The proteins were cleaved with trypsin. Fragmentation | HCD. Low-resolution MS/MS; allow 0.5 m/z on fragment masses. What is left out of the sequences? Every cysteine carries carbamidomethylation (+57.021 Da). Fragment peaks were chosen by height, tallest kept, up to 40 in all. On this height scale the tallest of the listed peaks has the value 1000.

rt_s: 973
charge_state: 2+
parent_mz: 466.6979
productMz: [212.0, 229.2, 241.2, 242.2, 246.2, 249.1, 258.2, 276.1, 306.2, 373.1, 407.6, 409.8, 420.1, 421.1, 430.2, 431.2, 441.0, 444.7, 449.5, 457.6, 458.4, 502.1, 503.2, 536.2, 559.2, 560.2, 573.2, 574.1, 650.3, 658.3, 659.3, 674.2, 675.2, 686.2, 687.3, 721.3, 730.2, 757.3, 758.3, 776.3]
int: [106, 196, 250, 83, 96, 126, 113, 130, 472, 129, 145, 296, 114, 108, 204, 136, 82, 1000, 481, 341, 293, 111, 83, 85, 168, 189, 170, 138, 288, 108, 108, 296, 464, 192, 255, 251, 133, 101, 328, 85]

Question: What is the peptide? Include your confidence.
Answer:
#1 NPANDDMR (99%)

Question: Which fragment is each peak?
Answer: y2 306.2, y4 536.2, y5 650.3, y6 721.3, y7++ 409.8, b2 212.0, b7 758.3, precursor-H2O++ 457.6

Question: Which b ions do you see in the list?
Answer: b2 and b7.

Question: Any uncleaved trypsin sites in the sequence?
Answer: No, none.

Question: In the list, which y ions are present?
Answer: y2, y4, y5, y6 and y7.